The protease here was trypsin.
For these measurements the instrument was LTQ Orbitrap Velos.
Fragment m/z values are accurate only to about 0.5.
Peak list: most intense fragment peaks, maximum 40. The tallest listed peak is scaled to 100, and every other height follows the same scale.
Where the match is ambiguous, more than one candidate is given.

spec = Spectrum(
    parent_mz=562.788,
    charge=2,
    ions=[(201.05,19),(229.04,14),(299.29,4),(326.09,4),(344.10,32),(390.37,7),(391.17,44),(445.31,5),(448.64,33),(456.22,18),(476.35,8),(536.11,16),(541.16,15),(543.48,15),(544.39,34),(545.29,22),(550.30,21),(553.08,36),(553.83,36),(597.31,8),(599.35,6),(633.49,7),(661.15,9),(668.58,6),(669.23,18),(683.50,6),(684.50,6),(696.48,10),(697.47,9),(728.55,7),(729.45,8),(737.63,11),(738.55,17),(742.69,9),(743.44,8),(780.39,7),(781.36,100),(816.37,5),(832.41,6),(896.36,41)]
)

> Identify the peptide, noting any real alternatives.
1. DLDPEVFQR(+6)	0.99

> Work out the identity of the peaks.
{"201.05": "a2", "229.04": "b2", "326.09": "b3-H2O", "344.10": "b3", "391.17": "y6++", "448.64": "y7++", "456.22": "y3", "553.83": "p-H2O++", "669.23": "b6", "781.36": "y6", "816.37": "b7", "896.36": "y7"}